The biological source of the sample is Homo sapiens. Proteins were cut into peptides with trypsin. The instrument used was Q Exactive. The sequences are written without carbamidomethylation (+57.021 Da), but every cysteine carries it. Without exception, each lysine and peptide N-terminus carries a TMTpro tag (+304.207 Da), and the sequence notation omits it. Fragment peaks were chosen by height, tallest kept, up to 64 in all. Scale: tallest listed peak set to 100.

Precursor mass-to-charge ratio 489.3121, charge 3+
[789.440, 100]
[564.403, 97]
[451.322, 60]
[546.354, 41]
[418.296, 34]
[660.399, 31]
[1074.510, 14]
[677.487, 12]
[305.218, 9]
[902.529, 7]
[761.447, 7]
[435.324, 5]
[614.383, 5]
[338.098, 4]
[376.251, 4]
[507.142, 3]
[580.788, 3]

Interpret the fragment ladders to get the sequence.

Given a precursor m/z of 489.3121 and a charge of 3+, the neutral mass equals 1464.914 Da.

Start at 19.018 (water plus a proton) and follow the y series from the C-terminus:
y1 451.322: +432.304 = K(+304.21)
y2 564.403: +113.081 = L/I
y3 677.487: +113.084 = L/I
End of the y ladder to MH+: 788.43 = a stretch that the mass alone does not identify

With a proton (1.007) as the starting point, the b ladder from the N-terminus reads:
b1 418.296: +417.289 = L/I with the terminal +304.21
b2 546.354: +128.058 = Q
b3 660.399: +114.045 = N
b4 789.440: +129.041 = E
b5 902.529: +113.089 = L/I
Remainder from the last b ion to MH+ minus water: 545.38 = a gap consistent with K(+304.21) + L/I

We match the spectrum to LQNEILK, calculated mass 1464.916 Da. The ladders do not distinguish L from I.

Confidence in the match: 99%
Matched peaks: 451.32 = y1 +K; 564.40 = y2 +L; 677.49 = y3 +I; 418.30 = b1 +L; 546.35 = b2 +Q; 660.40 = b3 +N; 789.44 = b4 +E; 902.53 = b5 +I; 761.45 = a4